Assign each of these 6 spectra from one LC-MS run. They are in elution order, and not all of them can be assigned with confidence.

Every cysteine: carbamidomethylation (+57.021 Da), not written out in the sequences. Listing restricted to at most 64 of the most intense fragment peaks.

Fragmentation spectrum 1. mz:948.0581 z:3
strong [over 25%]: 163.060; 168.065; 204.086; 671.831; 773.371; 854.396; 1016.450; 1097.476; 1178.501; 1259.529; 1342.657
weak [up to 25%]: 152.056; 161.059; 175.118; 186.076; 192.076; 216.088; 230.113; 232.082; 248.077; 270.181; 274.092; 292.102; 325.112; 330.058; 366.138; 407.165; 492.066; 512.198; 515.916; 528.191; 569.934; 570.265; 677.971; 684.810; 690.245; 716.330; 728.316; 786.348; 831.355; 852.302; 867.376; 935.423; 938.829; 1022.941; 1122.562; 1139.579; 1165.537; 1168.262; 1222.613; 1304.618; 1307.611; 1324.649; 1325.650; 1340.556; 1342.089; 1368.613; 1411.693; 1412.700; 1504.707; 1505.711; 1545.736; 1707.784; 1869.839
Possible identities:
1. LGVIEDHSNR carrying about 1703 Da of N-glycan of unsettled composition	high
Peak identities:
| m/z | ion |
|---|---|
| 204.086 | HexNAc oxonium |
| 1342.657 | Y1 |
| 671.831 | Y1^2 |
| 168.065 | HexNAc-2H2O oxonium |
| 1016.450 | Y5^2 |
| 854.396 | Y3^2 |
| 773.371 | Y2^2 |
| 366.138 | HexHexNAc oxonium |
| 935.423 | Y4^2 |
| 186.076 | HexNAc-H2O oxonium |
| 515.916 | Y2^3 |
| 528.191 | Hex2HexNAc oxonium |
| 570.265 | Y3^3 iso1 |
| 1139.579 | Y0 |
| 1707.784 | Y3 |
| 1545.736 | Y2 |
| 270.181 | b3 |
| 569.934 | Y3^3 |
| 1869.839 | Y4 |
| 677.971 | Y5^3 |
| 175.118 | y1 |

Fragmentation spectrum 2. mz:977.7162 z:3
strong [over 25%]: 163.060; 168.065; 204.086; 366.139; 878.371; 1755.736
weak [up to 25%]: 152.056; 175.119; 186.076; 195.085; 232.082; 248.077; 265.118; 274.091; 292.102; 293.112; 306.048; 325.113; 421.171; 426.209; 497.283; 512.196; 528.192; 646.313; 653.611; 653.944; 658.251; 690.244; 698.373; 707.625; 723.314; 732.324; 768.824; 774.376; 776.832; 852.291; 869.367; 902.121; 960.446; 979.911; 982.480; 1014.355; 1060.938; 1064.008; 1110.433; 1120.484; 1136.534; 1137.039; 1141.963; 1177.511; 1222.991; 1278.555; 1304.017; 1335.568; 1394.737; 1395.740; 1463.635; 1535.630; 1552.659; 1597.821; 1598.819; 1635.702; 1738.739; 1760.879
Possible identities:
1. YEQGTGCWQGPNR, glycosylated (about 1378 Da of glycan, composition uncertain)	high
Peak identities:
| m/z | ion |
|---|---|
| 204.086 | HexNAc oxonium |
| 878.371 | Y1^2 |
| 168.065 | HexNAc-2H2O oxonium |
| 366.139 | HexHexNAc oxonium |
| 1755.736 | Y1 |
| 186.076 | HexNAc-H2O oxonium |
| 1060.938 | Y3^2 |
| 979.911 | Y2^2 |
| 1141.963 | Y4^2 |
| 1222.991 | Y5^2 |
| 1552.659 | Y0 |
| 776.832 | Y0^2 |
| 528.192 | Hex2HexNAc oxonium |
| 265.118 | a2 |
| 707.625 | Y3^3 |
| 293.112 | b2 |
| 653.944 | Y2^3 iso1 |
| 175.119 | y1 |
| 421.171 | b3 |
| 1110.433 | b9 |
| 426.209 | y4-NH3 |
| 653.611 | Y2^3 |

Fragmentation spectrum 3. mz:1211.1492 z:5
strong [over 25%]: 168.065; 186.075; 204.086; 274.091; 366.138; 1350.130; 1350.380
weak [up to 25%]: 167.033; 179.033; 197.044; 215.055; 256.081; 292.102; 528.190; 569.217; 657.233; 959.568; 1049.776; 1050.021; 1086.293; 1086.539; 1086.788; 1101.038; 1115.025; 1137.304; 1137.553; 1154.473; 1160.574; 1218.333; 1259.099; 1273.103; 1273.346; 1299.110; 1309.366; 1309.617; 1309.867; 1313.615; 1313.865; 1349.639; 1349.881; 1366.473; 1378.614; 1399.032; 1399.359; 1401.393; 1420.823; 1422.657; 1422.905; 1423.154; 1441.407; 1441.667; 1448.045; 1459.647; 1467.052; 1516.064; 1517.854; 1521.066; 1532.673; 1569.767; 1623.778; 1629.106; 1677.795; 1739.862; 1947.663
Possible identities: no peptide assigned

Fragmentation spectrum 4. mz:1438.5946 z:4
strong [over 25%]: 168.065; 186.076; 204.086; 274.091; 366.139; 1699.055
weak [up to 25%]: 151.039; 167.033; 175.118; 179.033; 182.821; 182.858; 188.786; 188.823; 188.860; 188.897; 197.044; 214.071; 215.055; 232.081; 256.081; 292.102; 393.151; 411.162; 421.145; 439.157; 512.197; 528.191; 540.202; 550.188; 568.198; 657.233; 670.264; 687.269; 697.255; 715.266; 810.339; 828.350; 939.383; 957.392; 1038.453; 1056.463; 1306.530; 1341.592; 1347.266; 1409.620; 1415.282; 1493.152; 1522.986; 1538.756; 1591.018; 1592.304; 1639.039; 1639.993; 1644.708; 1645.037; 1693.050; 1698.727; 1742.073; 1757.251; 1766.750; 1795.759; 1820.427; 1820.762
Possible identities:
1. EGDHEFLEVPEAQEDVEATFPVHQPGNYSCSYR with an N-glycan of about 1915 Da, composition not settled	high
Peak identities:
| m/z | ion |
|---|---|
| 204.086 | HexNAc oxonium |
| 366.139 | HexHexNAc oxonium |
| 168.065 | HexNAc-2H2O oxonium |
| 186.076 | HexNAc-H2O oxonium |
| 1056.463 | b9 |
| 957.392 | b8 |
| 1347.266 | Y1^3 |
| 568.198 | b5 |
| 715.266 | b6 |
| 828.350 | b7 |
| 528.191 | Hex2HexNAc oxonium |
| 550.188 | b5-H2O |
| 939.383 | b8-H2O |
| 439.157 | b4 |
| 1038.453 | b9-H2O |
| 1493.152 | b27-NH3^2 |
| 697.255 | b6-H2O |
| 1522.986 | Y4^3 |
| 421.145 | b4-H2O |
| 670.264 | int PEAQED |
| 175.118 | y1 |
| 687.269 | a6 |
| 810.339 | b7-H2O |
| 540.202 | a5 |
| 411.162 | a4 |
| 512.197 | HexHexNAcFuc oxonium |

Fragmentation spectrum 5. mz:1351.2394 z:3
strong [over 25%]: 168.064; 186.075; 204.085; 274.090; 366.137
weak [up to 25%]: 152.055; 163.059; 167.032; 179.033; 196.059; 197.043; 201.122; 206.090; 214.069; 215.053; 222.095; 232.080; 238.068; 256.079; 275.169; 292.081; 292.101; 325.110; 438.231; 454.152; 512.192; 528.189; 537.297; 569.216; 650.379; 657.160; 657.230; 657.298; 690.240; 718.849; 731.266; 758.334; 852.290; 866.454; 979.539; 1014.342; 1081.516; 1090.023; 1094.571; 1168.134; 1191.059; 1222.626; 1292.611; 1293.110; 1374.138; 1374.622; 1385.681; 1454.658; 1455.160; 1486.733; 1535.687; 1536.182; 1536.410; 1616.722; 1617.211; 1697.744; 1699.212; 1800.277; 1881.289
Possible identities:
1. SLTFNETYQDISELVYGAK carrying about 1874 Da of N-glycan of unsettled composition	high
Peak identities:
| m/z | ion |
|---|---|
| 204.085 | HexNAc oxonium |
| 366.137 | HexHexNAc oxonium |
| 168.064 | HexNAc-2H2O oxonium |
| 186.075 | HexNAc-H2O oxonium |
| 1536.182 | Y5^2 iso1 |
| 1455.160 | Y4^2 iso1 |
| 438.231 | y4 |
| 528.189 | Hex2HexNAc oxonium |
| 1191.059 | Y1^2 |
| 1535.687 | Y5^2 |
| 866.454 | y8 |
| 1454.658 | Y4^2 |
| 275.169 | y3 |
| 1293.110 | Y2^2 iso1 |
| 1385.681 | y12 |
| 1222.626 | y11 |
| 1094.571 | y10 |
| 1486.733 | y13 |
| 650.379 | y6 |
| 537.297 | y5 |
| 979.539 | y9 |
| 1292.611 | Y2^2 |
| 201.122 | b2 |
| 512.192 | HexHexNAcFuc oxonium |

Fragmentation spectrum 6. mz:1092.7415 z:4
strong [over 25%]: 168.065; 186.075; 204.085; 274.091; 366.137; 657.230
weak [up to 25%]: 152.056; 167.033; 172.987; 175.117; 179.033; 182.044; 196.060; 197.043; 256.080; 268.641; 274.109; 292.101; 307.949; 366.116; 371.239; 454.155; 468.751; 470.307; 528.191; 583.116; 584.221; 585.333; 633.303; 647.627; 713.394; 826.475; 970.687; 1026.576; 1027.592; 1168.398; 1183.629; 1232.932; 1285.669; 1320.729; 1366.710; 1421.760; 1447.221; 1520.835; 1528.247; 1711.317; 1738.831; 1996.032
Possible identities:
1. VSN(HexNAc4Hex5NeuAc2)QTLSLFFTVLQDVPVR	high
Modified residues: an N-glycan of composition HexNAc4Hex5NeuAc2 on N3 | Molecular formula: C183H295N31O90 | Calculated mass: 4366.9460 Da | Mass error: -2.1 ppm | Matched intensity: 83%
Peak identities:
| m/z | ion |
|---|---|
| 204.085 | HexNAc oxonium |
| 366.137 | HexHexNAc oxonium |
| 274.091 | NeuAc-H2O oxonium |
| 168.065 | HexNAc-2H2O oxonium |
| 657.230 | HexHexNAcNeuAc oxonium |
| 186.075 | HexNAc-H2O oxonium |
| 292.101 | NeuAc oxonium |
| 371.239 | y3 |
| 1183.629 | Y1^2 |
| 528.191 | Hex2HexNAc oxonium |
| 1447.221 | Y4^2 |
| 1520.835 | y13 |
| 470.307 | y4 |
| 826.475 | y7 |
| 1528.247 | Y5^2 |
| 585.333 | y5 |
| 1320.729 | y11 |
| 713.394 | y6 |
| 1026.576 | y9 |
| 175.117 | y1 |

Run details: Peptides were generated by digestion with trypsin. The technique used to fragment the peptides was HCD.